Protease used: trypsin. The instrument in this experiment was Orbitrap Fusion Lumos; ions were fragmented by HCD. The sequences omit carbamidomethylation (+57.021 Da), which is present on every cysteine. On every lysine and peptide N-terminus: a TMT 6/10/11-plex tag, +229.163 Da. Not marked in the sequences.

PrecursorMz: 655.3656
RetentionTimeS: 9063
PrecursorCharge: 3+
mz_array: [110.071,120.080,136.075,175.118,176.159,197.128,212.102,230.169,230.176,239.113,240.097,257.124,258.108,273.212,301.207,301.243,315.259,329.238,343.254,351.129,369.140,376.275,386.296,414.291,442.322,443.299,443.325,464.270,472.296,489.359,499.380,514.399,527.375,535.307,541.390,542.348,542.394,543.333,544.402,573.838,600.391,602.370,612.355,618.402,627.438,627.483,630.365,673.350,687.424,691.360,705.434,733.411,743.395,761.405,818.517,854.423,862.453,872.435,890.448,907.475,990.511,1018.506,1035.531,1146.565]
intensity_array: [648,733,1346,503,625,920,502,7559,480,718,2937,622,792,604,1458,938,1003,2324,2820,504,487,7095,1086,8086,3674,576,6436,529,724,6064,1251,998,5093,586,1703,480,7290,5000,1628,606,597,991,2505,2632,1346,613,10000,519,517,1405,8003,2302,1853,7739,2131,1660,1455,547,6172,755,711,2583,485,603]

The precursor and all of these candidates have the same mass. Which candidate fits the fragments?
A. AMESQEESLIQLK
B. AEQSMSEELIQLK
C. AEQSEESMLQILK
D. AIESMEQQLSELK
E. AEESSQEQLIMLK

D
b and y ions matched in the spectrum: 3 for A, 3 for B, 3 for C, 13 for D and 3 for E.

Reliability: 0.99
Interpreted peaks:
mz,ion
376.275,y1
489.359,y2
618.402,y3
705.434,y4
818.517,y5
301.207,b1
414.291,b2
543.333,b3
630.365,b4
761.405,b5
890.448,b6
1018.506,b7
1146.565,b8
600.391,y3-H2O
687.424,y4-H2O
612.355,b4-H2O
743.395,b5-H2O
872.435,b6-H2O
273.212,a1
386.296,a2
602.370,a4
733.411,a5
862.453,a6
990.511,a7
240.097,int EQ-H2O
257.124,int QQ
258.108,int EQ
230.169,intact tag